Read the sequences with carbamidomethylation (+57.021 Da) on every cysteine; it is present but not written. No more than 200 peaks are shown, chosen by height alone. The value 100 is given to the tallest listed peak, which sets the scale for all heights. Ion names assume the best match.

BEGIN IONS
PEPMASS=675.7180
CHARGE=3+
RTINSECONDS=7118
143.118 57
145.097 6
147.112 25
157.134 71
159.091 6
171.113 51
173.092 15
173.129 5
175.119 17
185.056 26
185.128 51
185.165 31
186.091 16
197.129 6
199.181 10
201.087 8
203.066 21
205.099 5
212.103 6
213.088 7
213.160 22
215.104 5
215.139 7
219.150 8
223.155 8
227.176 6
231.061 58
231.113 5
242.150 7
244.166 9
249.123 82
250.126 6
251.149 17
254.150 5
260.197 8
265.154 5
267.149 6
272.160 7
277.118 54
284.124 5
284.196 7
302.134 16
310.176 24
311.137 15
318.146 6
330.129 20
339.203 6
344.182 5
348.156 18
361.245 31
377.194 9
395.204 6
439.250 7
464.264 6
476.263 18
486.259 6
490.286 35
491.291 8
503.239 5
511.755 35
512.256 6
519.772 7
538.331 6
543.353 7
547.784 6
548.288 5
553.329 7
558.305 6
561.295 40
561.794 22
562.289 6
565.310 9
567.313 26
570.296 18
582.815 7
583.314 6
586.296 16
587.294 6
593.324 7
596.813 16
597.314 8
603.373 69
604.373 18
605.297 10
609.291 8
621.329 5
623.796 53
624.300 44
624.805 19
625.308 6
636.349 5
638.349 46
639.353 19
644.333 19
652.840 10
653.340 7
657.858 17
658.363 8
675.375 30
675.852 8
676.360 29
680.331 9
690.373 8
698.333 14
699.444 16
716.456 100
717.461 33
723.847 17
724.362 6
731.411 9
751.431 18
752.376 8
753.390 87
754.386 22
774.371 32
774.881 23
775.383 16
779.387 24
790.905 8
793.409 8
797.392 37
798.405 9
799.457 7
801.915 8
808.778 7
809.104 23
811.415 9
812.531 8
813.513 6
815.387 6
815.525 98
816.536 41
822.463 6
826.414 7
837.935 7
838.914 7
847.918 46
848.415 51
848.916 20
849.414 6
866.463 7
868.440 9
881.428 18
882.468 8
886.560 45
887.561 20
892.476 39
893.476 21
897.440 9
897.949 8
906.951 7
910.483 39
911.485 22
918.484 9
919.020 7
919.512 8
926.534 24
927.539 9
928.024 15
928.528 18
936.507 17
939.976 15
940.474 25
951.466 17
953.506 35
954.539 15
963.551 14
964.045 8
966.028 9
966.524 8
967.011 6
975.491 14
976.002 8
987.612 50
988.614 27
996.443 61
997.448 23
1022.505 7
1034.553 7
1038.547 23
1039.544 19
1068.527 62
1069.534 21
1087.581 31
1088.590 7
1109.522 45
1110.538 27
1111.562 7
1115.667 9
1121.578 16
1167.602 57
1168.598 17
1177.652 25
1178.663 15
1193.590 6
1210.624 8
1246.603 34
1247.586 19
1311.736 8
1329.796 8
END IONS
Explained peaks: 716.46 y6; 815.53 y7; 603.37 y5; 143.12 a2; 171.11 b2; 987.61 y9; 886.56 y8; 816.54 y7 13C; 561.30 b11-H2O++; 892.48 b9-H2O; 910.48 b9; 797.39 b8; 490.29 y4; 717.46 y6 13C; 361.25 y3; 988.61 y9 13C; 147.11 y1; 779.39 b8-H2O; 1038.55 b10; 911.49 b9 13C; 561.79 b11-H2O++ 13C; 893.48 b9-H2O 13C; 887.56 y8 13C; 1039.54 b10 13C; 570.30 b11++; 604.37 y5 13C; 928.53 y17++ 13C; 1121.58 b11-H2O; 596.81 b12-H2O++; 954.54 y18-H2O++; 928.02 y17++; 963.55 y18++; 565.31 b6; 1115.67 y10; 1210.62 b12; 260.20 y2; 1329.80 y12; 491.29 y4 13C; 597.31 b12-H2O++ 13C; 964.05 y18++ 13C; 919.02 y17-H2O++; 272.16 int. TAV; 519.77 b10++; 284.20 int. AVL; 799.46 y14++; 1193.59 b12-NH3; 395.20 int. GSLH; 254.15 int. TAV-H2O; 344.18 int. IET
Candidate sequences:
#1 VAGSLHMTIQTAVLIETLK, secure
PTMs: none
Molecular formula: C90H157N23O27S
Mass error: -0.9 ppm
Matched intensity: 33%
Bonds covered: 16 of 18
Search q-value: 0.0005
Protein match: Adenosylhomocysteinase (ahcY, A0ABX6EJY7)
Residues: 52-70
Measured neutral mass: 2024.132 Da
Residues whose order the peaks leave open: G3-L5

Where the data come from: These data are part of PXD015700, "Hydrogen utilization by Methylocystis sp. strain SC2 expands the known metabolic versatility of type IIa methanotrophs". Organism of origin: Methylocystis hydrogenophila. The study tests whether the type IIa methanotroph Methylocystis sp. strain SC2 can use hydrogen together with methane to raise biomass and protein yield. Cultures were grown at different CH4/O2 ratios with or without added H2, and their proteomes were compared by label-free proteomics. Recorded for this sample: strain: SC2; material: cells. The protease used was trypsin. Instrument | Q Exactive.